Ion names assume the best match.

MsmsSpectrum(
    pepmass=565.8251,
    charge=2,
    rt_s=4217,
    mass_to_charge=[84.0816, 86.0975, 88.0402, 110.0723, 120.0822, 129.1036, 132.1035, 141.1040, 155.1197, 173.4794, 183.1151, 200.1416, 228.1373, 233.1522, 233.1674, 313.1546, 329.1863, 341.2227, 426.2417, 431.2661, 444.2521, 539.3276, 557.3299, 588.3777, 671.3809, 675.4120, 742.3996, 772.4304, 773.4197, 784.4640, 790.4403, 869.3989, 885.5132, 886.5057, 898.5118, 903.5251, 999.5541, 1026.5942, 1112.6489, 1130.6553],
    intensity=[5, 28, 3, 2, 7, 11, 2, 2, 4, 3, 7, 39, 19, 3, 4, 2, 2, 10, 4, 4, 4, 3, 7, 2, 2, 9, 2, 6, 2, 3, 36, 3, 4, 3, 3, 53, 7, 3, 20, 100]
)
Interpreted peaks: 84.0816 Imm-K-NH3; 86.0975 Imm-L/I; 88.0402 Imm-D; 132.1035 y1; 200.1416 a2; 228.1373 b2; 233.1522 y2; 329.1863 y3-H2O; 341.2227 b3; 444.2521 LDSK internal; 588.3777 y5; 671.3809 b6; 675.4120 y6; 772.4304 y7-H2O; 773.4197 y7-NH3; 784.4640 b7; 790.4403 y7; 885.5132 y8-H2O; 886.5057 y8-NH3; 898.5118 b8; 903.5251 y8; 999.5541 b9; 1130.6553 parent
Possible identities:
- NLLDSKINTL, probability 0.99
Precursor error: +1.2 ppm | Intensity explained: 80% | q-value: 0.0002 | Protein: Neurofibromin (NF1, P21359) | Residues: 2659-2668 | Taxon: Homo sapiens | Precursor neutral mass: 1129.636 Da

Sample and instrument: organism=Homo sapiens. The sample: run type: fraction series; strain: SK-N-MC expressing HLA-A*02:01; material: cells; health: Ewing sarcoma; treatment: untreated; extract: HLA class I peptides (bb7.2 immunoprecipitation); fraction: 4. Digestion: none; peptides measured without protease treatment. The experiment used Orbitrap Fusion as its mass spectrometer.